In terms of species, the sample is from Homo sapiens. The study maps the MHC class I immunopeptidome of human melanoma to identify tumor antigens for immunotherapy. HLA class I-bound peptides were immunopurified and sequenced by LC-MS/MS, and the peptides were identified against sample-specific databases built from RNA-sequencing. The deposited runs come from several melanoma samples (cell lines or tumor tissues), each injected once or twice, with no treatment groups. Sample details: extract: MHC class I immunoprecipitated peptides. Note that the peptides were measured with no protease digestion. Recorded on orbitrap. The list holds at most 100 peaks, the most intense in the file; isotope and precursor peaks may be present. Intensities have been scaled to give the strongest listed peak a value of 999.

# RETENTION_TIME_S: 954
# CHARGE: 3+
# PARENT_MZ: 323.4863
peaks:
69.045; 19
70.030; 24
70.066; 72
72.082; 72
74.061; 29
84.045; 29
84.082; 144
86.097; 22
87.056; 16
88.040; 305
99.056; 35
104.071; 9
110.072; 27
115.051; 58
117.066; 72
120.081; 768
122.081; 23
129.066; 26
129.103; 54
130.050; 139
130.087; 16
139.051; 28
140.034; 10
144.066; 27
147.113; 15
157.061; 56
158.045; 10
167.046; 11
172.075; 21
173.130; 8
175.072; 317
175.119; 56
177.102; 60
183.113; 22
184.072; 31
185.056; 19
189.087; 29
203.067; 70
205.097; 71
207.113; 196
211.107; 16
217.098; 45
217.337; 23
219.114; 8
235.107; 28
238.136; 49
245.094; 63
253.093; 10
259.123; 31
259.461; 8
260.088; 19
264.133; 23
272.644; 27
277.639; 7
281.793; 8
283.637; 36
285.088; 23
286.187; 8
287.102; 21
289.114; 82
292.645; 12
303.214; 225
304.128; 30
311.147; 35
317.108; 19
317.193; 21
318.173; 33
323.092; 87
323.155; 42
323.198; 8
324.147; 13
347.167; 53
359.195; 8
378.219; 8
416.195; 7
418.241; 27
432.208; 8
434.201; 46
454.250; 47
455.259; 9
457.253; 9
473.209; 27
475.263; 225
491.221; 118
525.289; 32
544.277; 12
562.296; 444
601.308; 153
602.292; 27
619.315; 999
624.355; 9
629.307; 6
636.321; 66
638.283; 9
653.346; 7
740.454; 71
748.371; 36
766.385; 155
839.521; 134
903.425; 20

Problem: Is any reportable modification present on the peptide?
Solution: No reportable modification.

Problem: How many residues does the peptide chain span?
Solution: Length: 9 residues.

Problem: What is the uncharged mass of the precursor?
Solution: Multiplying (m/z − 1.00728) by 3 gives a neutral mass of 967.437 Da.

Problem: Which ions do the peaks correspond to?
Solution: y1+ 147.113, y1++ 74.061, y2+ 303.214, y3+ 418.241, y4+ 475.263, y4++ 238.136, y5+ 562.296, y6+ 619.315, y7+ 766.385, b2+ 203.067, y1-H2O+ 129.103, y1-NH3+ 130.087, y2-NH3+ 286.187, y4-H2O+ 457.253, y5-H2O++ 272.644, y6-H2O+ 601.308, y6-NH3+ 602.292, y7-H2O+ 748.371, b2-H2O+ 185.056, a1+ 88.040, a2+ 175.072, int FG-CO 177.102, int FG 205.097, int SF-CO 207.113, int SF-H2O 217.098, int SF 235.107, int SGD 260.088, int GSGD 317.108, K-NH3 immonium 84.082, F immonium 120.081

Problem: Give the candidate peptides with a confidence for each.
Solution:
1. DSFGSGDRK, 99%

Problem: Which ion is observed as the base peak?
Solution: Ion y6+ is the peak at m/z 619.315: the last 6 residues (GSGDRK), charge 1+.

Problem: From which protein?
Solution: Phospholipid phosphatase-related protein type 4 (PLPPR4, Q7Z2D5), residues 678 to 686.

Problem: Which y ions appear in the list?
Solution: y1, y2, y3, y4, y5, y6 and y7.